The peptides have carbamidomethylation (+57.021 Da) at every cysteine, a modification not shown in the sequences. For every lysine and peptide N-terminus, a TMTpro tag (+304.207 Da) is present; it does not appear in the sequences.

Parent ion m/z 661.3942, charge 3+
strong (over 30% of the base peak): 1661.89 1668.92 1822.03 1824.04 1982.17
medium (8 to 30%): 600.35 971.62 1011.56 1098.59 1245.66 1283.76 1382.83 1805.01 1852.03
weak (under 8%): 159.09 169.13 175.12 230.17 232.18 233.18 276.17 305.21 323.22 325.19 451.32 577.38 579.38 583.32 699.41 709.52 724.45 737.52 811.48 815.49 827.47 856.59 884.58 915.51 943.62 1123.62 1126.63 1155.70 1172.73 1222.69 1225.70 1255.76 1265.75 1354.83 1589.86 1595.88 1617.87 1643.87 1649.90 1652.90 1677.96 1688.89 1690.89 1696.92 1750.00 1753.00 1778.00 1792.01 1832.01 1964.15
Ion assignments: 175.12 (y1 +R), 276.17 (y2 +T), 600.35 (y5 +PVQ), 699.41 (y6 +V), 827.47 (y7 +Q), 1011.56 (y9 +PS), 1098.59 (y10 +S), 1245.66 (y11 +F), 737.52 (b1 +K), 884.58 (b2 +F), 971.62 (b3 +S), 1155.70 (b5 +PS), 1283.76 (b6 +Q), 1382.83 (b7 +V), 583.32 (y5-NH3), 1265.75 (b6-H2O), 709.52 (a1), 856.59 (a2), 943.62 (a3), 1255.76 (a6), 1354.83 (a7), 1982.17 (precursor), 325.19 (int(QVP)), 305.21 (intact tag)
Assignment: KFSPSQVPVQTR [99%]
Modifications: only the fixed ones
Elemental formula: C77[13C]14H150N20[15N]4O24
Precursor error: +0.1 ppm
Explained intensity: 40%
Backbone bonds with an ion: 8 of 11
Source protein: Calmodulin regulated spectrin-associated protein family, member 3 (Camsap3, A0A8I6AHT4)
Location: 839-850
Protein's organism: Rattus norvegicus

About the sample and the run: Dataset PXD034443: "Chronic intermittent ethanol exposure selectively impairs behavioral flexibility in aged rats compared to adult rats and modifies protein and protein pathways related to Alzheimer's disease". The analysed material came from Rattus norvegicus. The sample: material: hippocampus; time: aged (70 weeks old at start); tmt mix: ethanol gavage and water gavage rats; fraction: 18. Peptides were produced with trypsin as the protease. Spectra were acquired on Q Exactive HF.